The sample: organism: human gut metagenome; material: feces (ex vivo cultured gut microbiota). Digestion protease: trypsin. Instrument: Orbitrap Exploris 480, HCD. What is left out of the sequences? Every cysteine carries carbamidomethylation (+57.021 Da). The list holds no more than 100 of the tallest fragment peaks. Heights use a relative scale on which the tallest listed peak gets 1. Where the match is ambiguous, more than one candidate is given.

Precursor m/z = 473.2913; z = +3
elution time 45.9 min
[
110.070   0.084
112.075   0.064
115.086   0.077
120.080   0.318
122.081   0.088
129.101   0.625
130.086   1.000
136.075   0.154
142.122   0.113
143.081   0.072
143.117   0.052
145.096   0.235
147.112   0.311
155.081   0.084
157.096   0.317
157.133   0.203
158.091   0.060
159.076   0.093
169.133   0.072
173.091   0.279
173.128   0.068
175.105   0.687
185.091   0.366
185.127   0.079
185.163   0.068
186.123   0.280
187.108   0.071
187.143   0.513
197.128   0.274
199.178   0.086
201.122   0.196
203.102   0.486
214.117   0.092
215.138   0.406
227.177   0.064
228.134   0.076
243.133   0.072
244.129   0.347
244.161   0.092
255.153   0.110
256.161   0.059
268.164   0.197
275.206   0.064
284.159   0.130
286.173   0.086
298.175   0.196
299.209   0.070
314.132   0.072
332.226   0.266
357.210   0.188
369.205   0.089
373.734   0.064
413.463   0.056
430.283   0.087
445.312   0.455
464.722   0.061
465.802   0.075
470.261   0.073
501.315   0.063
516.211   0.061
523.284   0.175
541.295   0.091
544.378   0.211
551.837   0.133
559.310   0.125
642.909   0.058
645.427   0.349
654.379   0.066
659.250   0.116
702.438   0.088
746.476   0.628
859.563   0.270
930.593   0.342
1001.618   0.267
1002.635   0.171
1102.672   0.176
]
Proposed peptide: TTLTAAITKVLASK
Probability correct: 99%
Monoisotopic mass: 1416.8552 Da
Precursor error: -2.2 ppm
Explained intensity: 68%
Peak assignments: int. AA-CO at 115.09, y1-H2O at 129.10, y1-NH3 at 130.09, int. AA at 143.08, int. TA-CO at 145.10, y1 at 147.11, int. TA-H2O at 155.08, int. AI-CO at 157.13, int. AS at 159.08, int. TA at 173.09, a2 at 175.11, b2-H2O at 185.09, int. AI at 185.13, int. TL-CO at 187.14, int. TL-H2O at 197.13, y4-NH3 2+ at 201.12, b2 at 203.10, int. TL at 215.14, int. TAA at 244.13, int. LTA-H2O at 268.16, int. LTA at 286.17, b3-H2O at 298.18, int. LTAA at 357.21, y8 2+ at 430.28, y9 2+ at 465.80, b5-H2O at 470.26, y10 2+ at 501.32, b6-H2O at 541.30, y11 2+ at 551.84, b6 at 559.31, y6 at 645.43, b7-H2O at 654.38, y7 at 746.48, y8 at 859.56, y9 at 930.59, y10 at 1001.62, y11 at 1102.67